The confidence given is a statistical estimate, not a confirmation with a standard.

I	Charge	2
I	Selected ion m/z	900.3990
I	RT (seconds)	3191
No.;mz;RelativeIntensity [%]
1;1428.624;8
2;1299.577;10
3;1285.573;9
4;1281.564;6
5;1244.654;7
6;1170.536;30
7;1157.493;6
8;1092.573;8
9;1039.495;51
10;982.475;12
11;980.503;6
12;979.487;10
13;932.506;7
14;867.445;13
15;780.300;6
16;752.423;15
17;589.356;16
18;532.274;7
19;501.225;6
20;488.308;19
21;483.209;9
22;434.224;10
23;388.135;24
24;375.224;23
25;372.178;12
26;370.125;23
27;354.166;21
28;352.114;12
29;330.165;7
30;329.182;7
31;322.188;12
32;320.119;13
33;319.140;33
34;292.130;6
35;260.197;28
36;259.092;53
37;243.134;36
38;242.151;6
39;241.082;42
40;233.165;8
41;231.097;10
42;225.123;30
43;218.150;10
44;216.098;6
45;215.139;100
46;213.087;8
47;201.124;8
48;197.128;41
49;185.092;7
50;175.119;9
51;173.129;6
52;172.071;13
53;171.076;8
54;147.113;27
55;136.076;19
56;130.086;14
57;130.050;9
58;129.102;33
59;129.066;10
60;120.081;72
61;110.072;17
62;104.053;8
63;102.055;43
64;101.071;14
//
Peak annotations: y1+ (147.113); y2+ (260.197); y3+ (375.224); y4+ (488.308); y5+ (589.356); y6+ (752.423); y7+ (867.445); y7++ (434.224); y8+ (982.475); y9+ (1039.495); y10+ (1170.536); y11+ (1299.577); y12+ (1428.624); b2+ (243.134); b3+ (372.178); b4+ (501.225); y1-H2O+ (129.102); y1-NH3+ (130.086); y11-H2O+ (1281.564); b2-H2O+ (225.123); b3-H2O+ (354.166); b4-H2O+ (483.209); a1+ (102.055); a2+ (215.139); internal-EE-CO (231.097); internal-EE-H2O (241.082); internal-EE (259.092); internal-TLD (330.165); internal-EEE-H2O (370.125); internal-EEE (388.135); M immonium (104.053); Y immonium (136.076)
Proposed peptide: EIEEEMGDDYTLDLK, probability 0.99
PTMs: none
Calculated mass: 1798.7819 Da
Residues whose order the peaks leave open: E1-I2

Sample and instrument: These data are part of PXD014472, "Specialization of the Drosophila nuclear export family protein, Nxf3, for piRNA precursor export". The sample was obtained from Drosophila melanogaster. The study asks how piRNA precursors from dual-strand clusters in Drosophila ovaries are exported from the nucleus, and identifies Bootlegger and Nxf3 as required factors. Nxf3 was immunoprecipitated from wild-type ovaries and its co-purifying proteins were identified by mass spectrometry. Conditions of this sample: strain: w1118; material: ovary; genotype: wild type (control); time: 3-5 days old; treatment: Nxf3 immunoprecipitation; extract: anti-Nxf3 immunoprecipitate, on-bead trypsin digest. Proteins were digested with trypsin. MS instrument: Q Exactive HF | fragmentation: HCD.